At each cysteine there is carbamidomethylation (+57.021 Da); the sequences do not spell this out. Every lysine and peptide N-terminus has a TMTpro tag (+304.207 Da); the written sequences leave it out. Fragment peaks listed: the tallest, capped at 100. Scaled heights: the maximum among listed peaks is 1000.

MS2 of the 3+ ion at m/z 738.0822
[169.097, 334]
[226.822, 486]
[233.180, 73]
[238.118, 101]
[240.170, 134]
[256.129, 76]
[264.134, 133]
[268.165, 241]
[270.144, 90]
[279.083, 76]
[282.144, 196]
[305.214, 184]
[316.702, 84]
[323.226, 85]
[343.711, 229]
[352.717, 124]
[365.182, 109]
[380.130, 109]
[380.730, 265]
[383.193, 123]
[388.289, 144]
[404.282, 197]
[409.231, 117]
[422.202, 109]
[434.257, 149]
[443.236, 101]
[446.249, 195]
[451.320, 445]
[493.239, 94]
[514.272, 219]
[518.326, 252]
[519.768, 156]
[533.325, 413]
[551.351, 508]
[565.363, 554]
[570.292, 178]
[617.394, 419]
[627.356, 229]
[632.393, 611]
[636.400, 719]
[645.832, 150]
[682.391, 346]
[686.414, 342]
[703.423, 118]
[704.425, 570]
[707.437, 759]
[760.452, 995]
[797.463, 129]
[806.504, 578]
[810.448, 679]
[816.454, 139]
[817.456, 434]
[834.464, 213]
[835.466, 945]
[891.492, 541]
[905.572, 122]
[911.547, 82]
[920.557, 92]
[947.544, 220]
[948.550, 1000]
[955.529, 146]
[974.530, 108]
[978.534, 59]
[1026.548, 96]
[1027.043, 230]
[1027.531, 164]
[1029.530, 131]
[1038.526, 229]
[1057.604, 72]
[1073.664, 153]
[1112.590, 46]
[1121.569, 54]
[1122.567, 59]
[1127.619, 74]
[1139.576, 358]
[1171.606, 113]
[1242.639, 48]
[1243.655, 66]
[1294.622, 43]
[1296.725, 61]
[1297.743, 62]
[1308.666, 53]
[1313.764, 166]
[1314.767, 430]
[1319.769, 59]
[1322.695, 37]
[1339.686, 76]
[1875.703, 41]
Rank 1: EVVQMM(ox)TPAVVAANK
Match confidence: firm
Lower-ranked matches: n/a
Modified residues: oxidation on M6 | Chemical formula: C84[13C]14H168N20[15N]4O28S2 | Precursor mass error: -0.2 ppm | Species: Bdellovibrio bacteriovorus | Neutral mass: 2211.225 Da
Identified fragments: internal PAV (268.165) | internal TPA (270.144) | tag ion (305.214) | internal MM(ox)T (380.130) | b1 (434.257) | y1 (451.320) | b2 (533.325) | y2 (565.363) | b3 (632.393) | y3 (636.400) | y4 (707.437) | b4 (760.452) | y5 (806.504) | b5 (891.492) | y6 (905.572) | b6-64 (974.530) | b6 (1038.526) | y8 (1073.664) | b7-18 (1121.569) | b7-18 isotope (1122.567) | b7 (1139.576)

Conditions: The analysed material came from Bdellovibrio bacteriovorus HD100. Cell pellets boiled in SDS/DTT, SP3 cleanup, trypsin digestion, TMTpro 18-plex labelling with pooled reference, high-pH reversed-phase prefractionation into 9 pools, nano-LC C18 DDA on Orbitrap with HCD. Sample conditions: strain: HD100 and K-12 MG1655; material: cell pellet; genotype: wild type; medium: Ca/HEPES buffer. Protein digestion was performed with trypsin. What were the spectra measured on? Orbitrap Fusion Lumos.